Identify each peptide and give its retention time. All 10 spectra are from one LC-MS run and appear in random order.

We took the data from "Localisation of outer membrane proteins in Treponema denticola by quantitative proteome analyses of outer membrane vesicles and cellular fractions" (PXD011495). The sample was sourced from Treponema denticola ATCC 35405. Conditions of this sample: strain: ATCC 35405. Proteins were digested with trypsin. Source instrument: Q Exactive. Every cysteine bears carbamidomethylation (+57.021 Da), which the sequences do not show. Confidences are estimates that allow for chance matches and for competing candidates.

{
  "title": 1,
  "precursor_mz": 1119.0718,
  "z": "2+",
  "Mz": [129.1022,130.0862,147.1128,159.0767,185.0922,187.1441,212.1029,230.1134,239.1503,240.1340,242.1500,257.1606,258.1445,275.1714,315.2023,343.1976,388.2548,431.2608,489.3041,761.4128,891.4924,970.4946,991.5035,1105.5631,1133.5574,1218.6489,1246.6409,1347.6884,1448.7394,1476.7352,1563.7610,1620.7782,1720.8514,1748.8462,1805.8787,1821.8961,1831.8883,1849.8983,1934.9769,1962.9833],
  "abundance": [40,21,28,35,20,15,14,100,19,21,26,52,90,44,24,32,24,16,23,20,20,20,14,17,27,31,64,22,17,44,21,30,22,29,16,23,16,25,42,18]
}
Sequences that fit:
1) SAAIQDIDRYITESGQTIQK: very strong, 98%
Peak assignments:
y(1) 147.1128
y(2) 275.1714
y(3) 388.2548
y(4) 489.3041
y(7) 761.4128
y(9) 991.5035
b(2) 159.0767
b(3) 230.1134
b(4) 343.1976
b(9) 970.4946
b(10) 1133.5574
b(11) 1246.6409
b(12) 1347.6884
b(13) 1476.7352
b(14) 1563.7610
b(15) 1620.7782
b(16) 1748.8462
b(17) 1849.8983
b(18) 1962.9833
y(1)-H2O 129.1022
y(1)-NH3 130.0862
y(2)-H2O 257.1606
y(2)-NH3 258.1445
b(3)-H2O 212.1029
b(17)-H2O 1831.8883
a(4) 315.2023
a(10) 1105.5631
a(11) 1218.6489
a(13) 1448.7394
a(16) 1720.8514
a(17) 1821.8961
a(18) 1934.9769
IQ internal 242.1500
RT (min): 71.0

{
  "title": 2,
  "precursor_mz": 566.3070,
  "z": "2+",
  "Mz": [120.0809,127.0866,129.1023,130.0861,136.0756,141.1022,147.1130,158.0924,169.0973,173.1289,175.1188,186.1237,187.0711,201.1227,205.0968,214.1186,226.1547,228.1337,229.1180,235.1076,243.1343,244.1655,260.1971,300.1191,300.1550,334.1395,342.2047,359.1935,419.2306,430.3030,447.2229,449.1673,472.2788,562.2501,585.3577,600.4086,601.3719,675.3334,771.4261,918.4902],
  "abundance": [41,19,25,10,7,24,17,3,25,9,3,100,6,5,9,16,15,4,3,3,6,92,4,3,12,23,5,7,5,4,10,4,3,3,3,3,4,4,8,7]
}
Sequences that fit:
1) NVFGELIDPK: very strong, 99%
Peak assignments:
y(1) 147.1130
y(2) 244.1655
y(3) 359.1935
y(4) 472.2788
y(5) 585.3577
y(7) 771.4261
y(8) 918.4902
b(2) 214.1186
y(1)-H2O 129.1023
y(1)-NH3 130.0861
y(2)-H2O 226.1547
a(2) 186.1237
GE internal 187.0711
ID-CO internal 201.1227
FG internal 205.0968
ID internal 229.1180
EL internal 243.1343
GEL internal 300.1550
FGE internal 334.1395
LID internal 342.2047
FGEL internal 447.2229
imm(F) 120.0809
RT (min): 72.9

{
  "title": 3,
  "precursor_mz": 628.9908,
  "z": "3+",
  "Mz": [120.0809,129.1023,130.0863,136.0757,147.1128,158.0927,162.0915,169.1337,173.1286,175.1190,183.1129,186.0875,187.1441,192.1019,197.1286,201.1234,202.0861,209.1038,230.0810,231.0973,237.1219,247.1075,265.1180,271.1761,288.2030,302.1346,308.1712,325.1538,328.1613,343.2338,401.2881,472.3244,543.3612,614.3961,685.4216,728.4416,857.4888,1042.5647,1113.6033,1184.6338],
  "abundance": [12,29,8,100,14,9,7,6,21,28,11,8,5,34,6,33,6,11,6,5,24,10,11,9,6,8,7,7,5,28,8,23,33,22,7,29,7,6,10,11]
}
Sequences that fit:
1) YTEAVHAANAENAAALLR: very strong, 99%
Peak assignments:
y(1) 175.1190
y(2) 288.2030
y(3) 401.2881
y(4) 472.3244
y(5) 543.3612
y(6) 614.3961
y(7) 728.4416
y(8) 857.4888
y(10) 1042.5647
y(11) 1113.6033
y(12) 1184.6338
b(2) 265.1180
y(1)-NH3 158.0927
y(2)-NH3 271.1761
b(2)-H2O 247.1075
a(2) 237.1219
AN internal 186.0875
HA internal 209.1038
TE internal 231.0973
TEA internal 302.1346
AVH internal 308.1712
AANA internal 328.1613
imm(Y) 136.0757
RT (min): 54.6

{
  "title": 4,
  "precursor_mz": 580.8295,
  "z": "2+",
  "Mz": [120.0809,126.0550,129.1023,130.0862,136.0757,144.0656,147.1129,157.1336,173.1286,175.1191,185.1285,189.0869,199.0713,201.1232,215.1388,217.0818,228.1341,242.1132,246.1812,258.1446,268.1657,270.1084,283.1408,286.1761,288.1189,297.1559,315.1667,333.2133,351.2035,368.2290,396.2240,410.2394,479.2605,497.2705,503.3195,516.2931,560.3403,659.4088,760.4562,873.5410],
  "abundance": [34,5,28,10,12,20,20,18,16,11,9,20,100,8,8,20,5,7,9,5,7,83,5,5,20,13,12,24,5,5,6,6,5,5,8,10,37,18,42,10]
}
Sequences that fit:
1) DTAITVGGLSVK: very strong, 99%
Peak assignments:
y(1) 147.1129
y(2) 246.1812
y(3) 333.2133
y(5) 503.3195
y(6) 560.3403
y(7) 659.4088
y(8) 760.4562
y(9) 873.5410
b(2) 217.0818
b(3) 288.1189
y(1)-H2O 129.1023
y(1)-NH3 130.0862
b(2)-H2O 199.0713
b(3)-H2O 270.1084
a(2) 189.0869
AI-CO internal 157.1336
TV-CO internal 173.1286
AI internal 185.1285
TV internal 201.1232
IT internal 215.1388
GGL internal 228.1341
TVG internal 258.1446
TAI-H2O internal 268.1657
TAI internal 286.1761
TVGG internal 315.1667
RT (min): 62.1

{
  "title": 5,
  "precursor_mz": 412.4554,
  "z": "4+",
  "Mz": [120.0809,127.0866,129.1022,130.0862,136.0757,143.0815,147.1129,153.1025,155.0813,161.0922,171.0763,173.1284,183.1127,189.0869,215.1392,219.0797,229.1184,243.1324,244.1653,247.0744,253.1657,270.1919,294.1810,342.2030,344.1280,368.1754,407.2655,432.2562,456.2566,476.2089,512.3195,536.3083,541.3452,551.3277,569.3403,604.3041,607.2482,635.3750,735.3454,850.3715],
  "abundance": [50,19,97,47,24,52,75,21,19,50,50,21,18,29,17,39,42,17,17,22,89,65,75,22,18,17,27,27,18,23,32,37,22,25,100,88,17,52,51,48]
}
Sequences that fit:
1) LRIEGPMDMGDREK: very strong, 99%
Peak assignments:
y(1) 147.1129
y(3) 432.2562
y(5) 604.3041
y(6) 735.3454
y(6)^2+ 368.1754
y(7) 850.3715
b(2) 270.1919
b(4) 512.3195
b(5) 569.3403
y(1)-H2O 129.1022
y(1)-NH3 130.0862
b(2)-NH3 253.1657
b(2)-NH3^2+ 127.0866
b(5)-H2O 551.3277
a(5) 541.3452
GP internal 155.0813
IE-CO internal 215.1392
MD-CO internal 219.0797
IE internal 243.1324
MD internal 247.0744
PMD internal 344.1280
RIEG internal 456.2566
RT (min): 46.2

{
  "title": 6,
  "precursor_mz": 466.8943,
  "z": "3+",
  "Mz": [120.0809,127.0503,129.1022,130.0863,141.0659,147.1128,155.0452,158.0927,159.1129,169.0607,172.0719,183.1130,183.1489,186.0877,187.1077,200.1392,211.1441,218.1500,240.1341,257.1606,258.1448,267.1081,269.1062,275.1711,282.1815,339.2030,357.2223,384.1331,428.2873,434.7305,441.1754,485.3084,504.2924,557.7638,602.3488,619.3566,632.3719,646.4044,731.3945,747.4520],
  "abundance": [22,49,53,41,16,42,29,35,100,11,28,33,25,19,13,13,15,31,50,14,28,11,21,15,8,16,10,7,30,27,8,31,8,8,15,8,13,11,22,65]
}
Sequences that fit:
1) GNLDMHESSPLAK: very strong, 99%
Peak assignments:
y(1) 147.1128
y(2) 218.1500
y(4) 428.2873
y(6) 602.3488
y(7) 731.3945
y(8)^2+ 434.7305
y(10)^2+ 557.7638
b(2) 172.0719
y(1)-H2O 129.1022
y(1)-NH3 130.0863
y(2)-H2O 200.1392
b(2)-NH3 155.0452
a(3) 257.1606
PLA internal 282.1815
DMH internal 384.1331
HESS internal 441.1754
RT (min): 38.4

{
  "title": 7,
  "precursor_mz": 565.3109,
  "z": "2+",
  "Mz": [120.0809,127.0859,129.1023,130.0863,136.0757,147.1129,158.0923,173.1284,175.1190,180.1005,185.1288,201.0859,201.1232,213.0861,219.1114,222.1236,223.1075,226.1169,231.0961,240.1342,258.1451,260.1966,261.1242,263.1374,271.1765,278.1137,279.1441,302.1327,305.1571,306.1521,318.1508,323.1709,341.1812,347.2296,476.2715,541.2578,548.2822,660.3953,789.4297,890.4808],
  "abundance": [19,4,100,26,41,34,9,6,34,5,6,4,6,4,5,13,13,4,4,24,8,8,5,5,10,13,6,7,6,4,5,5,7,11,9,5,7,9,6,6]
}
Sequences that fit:
1) [Gln->pyro-Glu]-QKTEAIESIK: very strong, 99%
Peak assignments:
y(1) 147.1129
y(2) 260.1966
y(3) 347.2296
y(4) 476.2715
y(6) 660.3953
y(7) 789.4297
y(8) 890.4808
b(2) 240.1342
b(3) 341.1812
b(5) 541.2578
y(1)-H2O 129.1023
y(1)-NH3 130.0863
b(2)-H2O 222.1236
b(2)-NH3 223.1075
b(3)-H2O 323.1709
TEA internal 302.1327
RT (min): 38.0

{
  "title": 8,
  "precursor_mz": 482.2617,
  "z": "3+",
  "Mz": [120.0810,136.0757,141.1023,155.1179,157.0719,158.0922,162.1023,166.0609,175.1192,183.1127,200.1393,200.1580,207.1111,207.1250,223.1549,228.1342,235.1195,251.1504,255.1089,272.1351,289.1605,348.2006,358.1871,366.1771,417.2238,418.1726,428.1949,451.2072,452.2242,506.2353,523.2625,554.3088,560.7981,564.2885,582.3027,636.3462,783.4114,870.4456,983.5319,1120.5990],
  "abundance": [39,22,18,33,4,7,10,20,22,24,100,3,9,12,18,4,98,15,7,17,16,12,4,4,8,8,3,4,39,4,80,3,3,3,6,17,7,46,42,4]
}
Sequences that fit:
1) NIPHLSFLAYNR: very strong, 99%
Peak assignments:
y(1) 175.1192
y(2) 289.1605
y(3) 452.2242
y(4) 523.2625
y(5) 636.3462
y(6) 783.4114
y(7) 870.4456
y(8) 983.5319
y(9) 1120.5990
y(9)^2+ 560.7981
b(2) 228.1342
y(1)-NH3 158.0922
y(2)-NH3 272.1351
y(4)-NH3 506.2353
a(2) 200.1393
PH-CO internal 207.1250
HL-CO internal 223.1549
PH internal 235.1195
HL internal 251.1504
IPH internal 348.2006
PHLSF internal 582.3027
imm(F) 120.0810
imm(Y) 136.0757
RT (min): 67.5

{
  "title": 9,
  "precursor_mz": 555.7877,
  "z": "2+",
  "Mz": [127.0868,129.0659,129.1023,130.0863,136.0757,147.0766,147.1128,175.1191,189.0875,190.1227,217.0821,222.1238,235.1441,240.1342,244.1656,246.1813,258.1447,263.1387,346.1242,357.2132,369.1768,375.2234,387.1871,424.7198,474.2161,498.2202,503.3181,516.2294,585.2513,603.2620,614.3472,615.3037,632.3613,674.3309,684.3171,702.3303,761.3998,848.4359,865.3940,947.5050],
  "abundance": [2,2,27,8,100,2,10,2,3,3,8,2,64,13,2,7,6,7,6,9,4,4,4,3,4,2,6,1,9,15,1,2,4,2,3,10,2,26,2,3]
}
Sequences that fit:
1) YVSEEKEVK: very strong, 99%
Peak assignments:
y(1) 147.1128
y(2) 246.1813
y(3) 375.2234
y(4) 503.3181
y(5) 632.3613
y(6) 761.3998
y(7) 848.4359
y(7)^2+ 424.7198
y(8) 947.5050
b(2) 263.1387
b(7) 865.3940
y(1)-H2O 129.1023
y(1)-NH3 130.0863
y(3)-H2O 357.2132
y(5)-H2O 614.3472
b(8)-NH3^2+ 474.2161
a(2) 235.1441
SE-CO internal 189.0875
SE internal 217.0821
EK-H2O internal 240.1342
EK internal 258.1447
SEE internal 346.1242
EEK-H2O internal 369.1768
EEK internal 387.1871
EEKE internal 516.2294
imm(Y) 136.0757
RT (min): 21.2

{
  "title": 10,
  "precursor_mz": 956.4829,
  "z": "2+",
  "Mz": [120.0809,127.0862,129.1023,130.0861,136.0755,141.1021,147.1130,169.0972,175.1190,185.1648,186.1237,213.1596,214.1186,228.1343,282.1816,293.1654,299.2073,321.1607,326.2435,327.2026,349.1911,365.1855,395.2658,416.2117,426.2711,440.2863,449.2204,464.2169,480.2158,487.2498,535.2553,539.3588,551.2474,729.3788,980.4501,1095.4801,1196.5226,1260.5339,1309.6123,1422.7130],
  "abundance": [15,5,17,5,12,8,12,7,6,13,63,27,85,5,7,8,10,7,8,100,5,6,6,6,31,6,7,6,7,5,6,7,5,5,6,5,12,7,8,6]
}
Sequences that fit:
1) NVLVLLTDM[Oxidation]TNFADAMK: strong, 85%
2) NVLVLLTDMTNFADAM[Oxidation]K: very weak, 10%
Same sequence; the site is what is uncertain.
Peak assignments (first sequence):
y(1) 147.1130
y(3) 349.1911
y(4) 464.2169
y(5) 535.2553
y(11) 1260.5339
b(2) 214.1186
b(3) 327.2026
b(4) 426.2711
b(5) 539.3588
y(1)-H2O 129.1023
y(1)-NH3 130.0861
y(9)-CH4SO 980.4501
y(10)-CH4SO 1095.4801
y(11)-CH4SO 1196.5226
y(12)-CH4SO 1309.6123
a(2) 186.1237
a(3) 299.2073
VL-CO internal 185.1648
VL internal 213.1596
LVL internal 326.2435
imm(F) 120.0809
RT (min): 83.0